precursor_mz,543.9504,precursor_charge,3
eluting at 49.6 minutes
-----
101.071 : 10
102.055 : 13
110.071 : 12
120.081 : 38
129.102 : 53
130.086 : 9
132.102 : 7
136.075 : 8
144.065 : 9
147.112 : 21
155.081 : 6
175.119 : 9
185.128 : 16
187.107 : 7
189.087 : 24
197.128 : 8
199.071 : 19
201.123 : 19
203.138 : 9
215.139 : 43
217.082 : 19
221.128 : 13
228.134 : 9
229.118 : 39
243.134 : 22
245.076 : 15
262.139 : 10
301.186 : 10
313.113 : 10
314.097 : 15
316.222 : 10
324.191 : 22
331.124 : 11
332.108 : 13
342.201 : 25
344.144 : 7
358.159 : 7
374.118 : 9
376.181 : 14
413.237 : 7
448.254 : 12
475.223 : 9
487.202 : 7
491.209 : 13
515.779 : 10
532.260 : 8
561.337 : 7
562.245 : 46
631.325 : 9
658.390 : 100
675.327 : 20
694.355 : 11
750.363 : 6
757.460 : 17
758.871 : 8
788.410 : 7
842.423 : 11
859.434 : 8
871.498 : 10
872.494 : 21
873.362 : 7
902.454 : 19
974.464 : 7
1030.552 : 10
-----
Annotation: 147.11 (y1); 262.14 (y2); 376.18 (y3); 491.21 (y4); 562.25 (y5); 675.33 (y6); 788.41 (y7); 902.45 (y8); 1030.55 (y9); 515.78 (y9 2+); 694.36 (y12 2+); 758.87 (y13 2+); 243.13 (b2); 358.16 (b3); 487.20 (b4); 842.42 (b7); 129.10 (y1-H2O); 130.09 (y1-NH3); 750.36 (y13-NH3 2+); 215.14 (a2); 374.12 (int. EDE); 413.24 (int. LLAD); 102.06 (E immonium)
First choice: LEDEIKNLLADNDK - 99%
Monoisotopic mass: 1628.8257 Da
Share of listed intensity explained: 37%
Bond coverage: 13 of 13
Source protein: Major antigen-like (LOC116302485, A0A6P8ILG1)
Residues: 2300-2313
Observed mass: 1628.829 Da
Stretches of unproven order: none

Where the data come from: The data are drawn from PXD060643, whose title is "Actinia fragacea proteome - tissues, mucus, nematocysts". The sample was prepared from Actinia fragacea. Recorded for this sample: extract: SDT buffer protein extract, trypsin digest. Peptides were produced with trypsin as the protease. The instrument used was Q Exactive HF.